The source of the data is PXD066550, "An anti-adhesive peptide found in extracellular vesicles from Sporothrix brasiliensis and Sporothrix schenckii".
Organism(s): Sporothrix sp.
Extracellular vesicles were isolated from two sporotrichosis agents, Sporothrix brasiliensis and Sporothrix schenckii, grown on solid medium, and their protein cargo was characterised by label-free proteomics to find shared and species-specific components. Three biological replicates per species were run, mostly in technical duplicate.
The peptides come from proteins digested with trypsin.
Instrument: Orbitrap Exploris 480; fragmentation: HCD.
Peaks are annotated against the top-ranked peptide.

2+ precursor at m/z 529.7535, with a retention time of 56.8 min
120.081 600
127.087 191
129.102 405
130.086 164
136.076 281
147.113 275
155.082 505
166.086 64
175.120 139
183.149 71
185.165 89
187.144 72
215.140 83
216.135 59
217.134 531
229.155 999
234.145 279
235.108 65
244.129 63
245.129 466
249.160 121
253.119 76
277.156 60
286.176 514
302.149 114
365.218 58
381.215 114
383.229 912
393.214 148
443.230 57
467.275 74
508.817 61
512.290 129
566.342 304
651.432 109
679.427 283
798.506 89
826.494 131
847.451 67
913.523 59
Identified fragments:
y1+ +K	147.113
b2+ +IT	215.140
y1-H2O+	129.102
y1-NH3+	130.086
a2+	187.144
immonium F	120.081
Sequence: ITDFGFC(cam)AK
Conf.: good, 90%
Close rivals: none found
Molecular formula: C48H71N11O14S
Error: +2.1 ppm
Share of listed intensity explained: 18%
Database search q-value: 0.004
Residues whose order the peaks leave open: I1-T2, D3-A8